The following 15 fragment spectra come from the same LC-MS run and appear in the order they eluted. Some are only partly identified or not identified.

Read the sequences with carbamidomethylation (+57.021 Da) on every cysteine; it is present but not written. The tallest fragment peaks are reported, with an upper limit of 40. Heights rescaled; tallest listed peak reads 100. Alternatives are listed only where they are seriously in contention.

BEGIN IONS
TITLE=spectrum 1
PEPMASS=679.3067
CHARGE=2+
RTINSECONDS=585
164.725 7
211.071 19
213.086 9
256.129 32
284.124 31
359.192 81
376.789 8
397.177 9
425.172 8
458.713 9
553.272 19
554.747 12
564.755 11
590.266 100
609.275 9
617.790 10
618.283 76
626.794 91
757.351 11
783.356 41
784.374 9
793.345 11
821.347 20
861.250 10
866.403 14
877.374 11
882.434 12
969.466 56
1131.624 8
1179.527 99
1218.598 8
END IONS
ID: unassigned

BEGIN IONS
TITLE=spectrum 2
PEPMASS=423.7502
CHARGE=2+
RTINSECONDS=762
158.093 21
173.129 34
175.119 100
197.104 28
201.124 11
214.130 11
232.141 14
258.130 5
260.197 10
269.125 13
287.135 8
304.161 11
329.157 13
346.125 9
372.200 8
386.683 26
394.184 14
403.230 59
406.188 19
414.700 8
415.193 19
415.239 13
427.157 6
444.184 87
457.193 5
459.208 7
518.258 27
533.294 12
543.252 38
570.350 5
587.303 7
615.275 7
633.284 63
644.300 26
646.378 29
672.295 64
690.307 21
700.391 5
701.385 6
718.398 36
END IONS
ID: none found

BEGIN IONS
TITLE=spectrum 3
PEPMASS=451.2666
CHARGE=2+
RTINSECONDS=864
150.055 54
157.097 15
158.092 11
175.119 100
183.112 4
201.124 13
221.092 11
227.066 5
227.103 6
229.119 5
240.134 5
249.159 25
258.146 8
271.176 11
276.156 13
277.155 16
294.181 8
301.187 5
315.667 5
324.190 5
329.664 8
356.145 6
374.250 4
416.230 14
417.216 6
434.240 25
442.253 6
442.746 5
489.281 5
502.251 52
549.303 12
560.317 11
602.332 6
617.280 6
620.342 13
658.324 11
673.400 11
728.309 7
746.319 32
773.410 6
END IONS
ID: unknown

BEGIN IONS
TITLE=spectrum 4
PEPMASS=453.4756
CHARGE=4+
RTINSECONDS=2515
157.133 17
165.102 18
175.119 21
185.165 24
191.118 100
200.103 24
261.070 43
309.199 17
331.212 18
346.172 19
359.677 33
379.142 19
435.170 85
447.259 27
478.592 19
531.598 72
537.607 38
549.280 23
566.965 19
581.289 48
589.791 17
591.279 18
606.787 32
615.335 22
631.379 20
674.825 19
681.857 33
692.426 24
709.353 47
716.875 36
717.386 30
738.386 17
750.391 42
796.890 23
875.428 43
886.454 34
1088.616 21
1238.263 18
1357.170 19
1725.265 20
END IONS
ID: AFCAVRPPGHHAEYAK, moderate
Identified fragments:
a2	191.118
y6²⁺	359.677
b3	379.142
y14³⁺	531.598
y5	581.289
b11-H2O²⁺	606.787
y13²⁺	716.875
y14²⁺	796.890

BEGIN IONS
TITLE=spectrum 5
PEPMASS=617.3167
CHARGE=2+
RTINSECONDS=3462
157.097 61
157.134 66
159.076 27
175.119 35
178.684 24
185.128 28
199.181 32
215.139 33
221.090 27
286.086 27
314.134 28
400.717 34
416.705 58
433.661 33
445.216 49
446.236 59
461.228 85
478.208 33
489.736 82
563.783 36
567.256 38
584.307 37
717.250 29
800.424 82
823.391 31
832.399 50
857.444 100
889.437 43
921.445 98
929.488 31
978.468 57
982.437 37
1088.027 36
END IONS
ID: not identified

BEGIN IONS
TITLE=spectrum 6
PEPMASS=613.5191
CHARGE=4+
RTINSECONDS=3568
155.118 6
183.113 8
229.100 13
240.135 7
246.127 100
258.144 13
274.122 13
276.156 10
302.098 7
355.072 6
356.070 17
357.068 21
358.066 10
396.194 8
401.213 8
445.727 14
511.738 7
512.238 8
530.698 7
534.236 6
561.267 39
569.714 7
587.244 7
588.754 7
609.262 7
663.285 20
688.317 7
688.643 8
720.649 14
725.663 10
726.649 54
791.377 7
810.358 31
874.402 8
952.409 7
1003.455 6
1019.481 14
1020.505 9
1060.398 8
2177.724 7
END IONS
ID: unidentified

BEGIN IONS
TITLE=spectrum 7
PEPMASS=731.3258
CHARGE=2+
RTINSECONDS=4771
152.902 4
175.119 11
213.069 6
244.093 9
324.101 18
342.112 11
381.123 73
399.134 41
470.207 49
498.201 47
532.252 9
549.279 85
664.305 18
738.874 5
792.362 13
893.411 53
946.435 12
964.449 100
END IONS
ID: unassigned

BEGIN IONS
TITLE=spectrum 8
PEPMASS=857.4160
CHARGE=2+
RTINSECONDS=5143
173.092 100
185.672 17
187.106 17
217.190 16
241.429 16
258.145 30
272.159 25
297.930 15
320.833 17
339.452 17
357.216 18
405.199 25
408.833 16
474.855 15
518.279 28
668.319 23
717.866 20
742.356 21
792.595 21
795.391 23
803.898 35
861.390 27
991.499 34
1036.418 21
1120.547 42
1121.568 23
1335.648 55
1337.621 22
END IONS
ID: none found

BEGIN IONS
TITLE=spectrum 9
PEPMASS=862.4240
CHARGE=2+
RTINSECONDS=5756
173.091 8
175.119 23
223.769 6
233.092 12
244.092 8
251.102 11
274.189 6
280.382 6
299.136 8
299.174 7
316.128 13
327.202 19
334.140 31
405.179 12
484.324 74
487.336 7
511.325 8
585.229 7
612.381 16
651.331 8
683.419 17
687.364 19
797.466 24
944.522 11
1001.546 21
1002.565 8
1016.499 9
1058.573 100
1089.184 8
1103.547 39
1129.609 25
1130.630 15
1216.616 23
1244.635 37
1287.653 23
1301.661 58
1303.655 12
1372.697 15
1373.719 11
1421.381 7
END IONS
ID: not identified

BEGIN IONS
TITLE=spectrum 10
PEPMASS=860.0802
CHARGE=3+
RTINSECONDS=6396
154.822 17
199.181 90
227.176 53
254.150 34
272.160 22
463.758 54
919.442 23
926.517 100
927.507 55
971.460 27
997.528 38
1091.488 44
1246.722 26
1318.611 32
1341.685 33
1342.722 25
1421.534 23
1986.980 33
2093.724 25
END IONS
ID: unknown

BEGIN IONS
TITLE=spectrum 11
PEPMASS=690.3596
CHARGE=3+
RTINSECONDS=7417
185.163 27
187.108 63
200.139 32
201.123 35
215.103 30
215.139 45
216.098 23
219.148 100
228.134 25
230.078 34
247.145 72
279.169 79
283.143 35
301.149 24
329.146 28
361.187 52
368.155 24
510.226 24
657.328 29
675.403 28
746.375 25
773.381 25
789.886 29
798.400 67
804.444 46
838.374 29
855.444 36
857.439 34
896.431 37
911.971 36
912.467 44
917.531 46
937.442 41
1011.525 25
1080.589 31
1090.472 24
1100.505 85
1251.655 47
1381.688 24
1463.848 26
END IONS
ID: VFNLSQEGNYLEEATKVK, strong
Precursor mass error: +4.5 ppm; Species: Aquifex aeolicus
Identified fragments:
a2	219.148
b2	247.145
b3	361.187
y6	675.403
y13-NH3²⁺	746.375
y14-NH3²⁺	789.886
y14²⁺	798.400
y7	804.444
y16²⁺	911.971
y16²⁺ M+1	912.467
y8	917.531
y9	1080.589
y11	1251.655

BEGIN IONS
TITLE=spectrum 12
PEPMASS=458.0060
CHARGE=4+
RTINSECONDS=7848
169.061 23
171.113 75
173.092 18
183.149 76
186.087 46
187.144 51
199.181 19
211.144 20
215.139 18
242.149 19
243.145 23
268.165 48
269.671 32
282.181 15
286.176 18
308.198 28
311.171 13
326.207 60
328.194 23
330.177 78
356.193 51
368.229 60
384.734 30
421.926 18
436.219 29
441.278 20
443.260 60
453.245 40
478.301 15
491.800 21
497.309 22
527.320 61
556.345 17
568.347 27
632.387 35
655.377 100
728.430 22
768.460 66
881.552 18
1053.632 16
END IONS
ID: no confident match

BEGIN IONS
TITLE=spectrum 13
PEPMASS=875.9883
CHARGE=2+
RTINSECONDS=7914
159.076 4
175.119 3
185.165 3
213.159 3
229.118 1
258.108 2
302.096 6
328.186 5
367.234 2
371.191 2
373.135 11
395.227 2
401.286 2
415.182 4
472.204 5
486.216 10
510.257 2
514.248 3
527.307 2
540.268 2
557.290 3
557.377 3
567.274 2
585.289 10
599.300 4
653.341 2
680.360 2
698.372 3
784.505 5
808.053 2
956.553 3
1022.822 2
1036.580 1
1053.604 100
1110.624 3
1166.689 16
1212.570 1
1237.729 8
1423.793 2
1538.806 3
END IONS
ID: none found

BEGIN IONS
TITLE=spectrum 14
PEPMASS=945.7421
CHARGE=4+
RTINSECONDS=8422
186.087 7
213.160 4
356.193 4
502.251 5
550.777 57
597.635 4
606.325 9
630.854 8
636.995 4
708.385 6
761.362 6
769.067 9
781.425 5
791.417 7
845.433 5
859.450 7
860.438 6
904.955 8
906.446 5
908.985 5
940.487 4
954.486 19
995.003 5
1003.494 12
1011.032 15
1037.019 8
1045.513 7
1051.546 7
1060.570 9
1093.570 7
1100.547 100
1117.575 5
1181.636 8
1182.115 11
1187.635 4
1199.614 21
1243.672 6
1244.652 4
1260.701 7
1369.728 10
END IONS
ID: (+42.01)-M(+15.99)FTQVKPYLSLPGFSCVLVNAGIVPPDLNQNFR, weak
Identified fragments:
int NA	186.087
int VL	213.160
int LNQ	356.193
y8²⁺	502.251
y9²⁺	550.777
y6	791.417
y7	906.446
y8	1003.494
y9	1100.547
y10	1199.614
y12	1369.728

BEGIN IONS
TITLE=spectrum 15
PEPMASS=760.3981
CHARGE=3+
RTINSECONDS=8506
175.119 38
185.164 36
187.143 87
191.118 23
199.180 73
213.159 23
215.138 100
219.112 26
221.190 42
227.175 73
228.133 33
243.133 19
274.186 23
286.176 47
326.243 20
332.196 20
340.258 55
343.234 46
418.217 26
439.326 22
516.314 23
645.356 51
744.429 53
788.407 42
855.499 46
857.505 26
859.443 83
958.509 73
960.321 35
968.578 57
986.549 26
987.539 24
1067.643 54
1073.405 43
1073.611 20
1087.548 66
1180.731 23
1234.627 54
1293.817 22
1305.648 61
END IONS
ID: unidentified
Several fragments fit a peptide of similar m/z: TLAFEVAEQLGWR, charge 2, m/z 760.40; its peaks: y1 175.119, b2 215.138, b3 286.176, y3 418.217, y6 788.407, y7 859.443, y8 958.509, y9 1087.548, y10 1234.627

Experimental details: The sample material stems from Aquifex aeolicus. Recorded for this sample: strain: VF5; material: cells; medium: SME mineral medium with H2/CO2 and thiosulfate; time: late exponential phase; extract: soluble fraction. Cleavage enzyme: trypsin. The peptide ions were fragmented by HCD; the mass spectrometer was Q Exactive.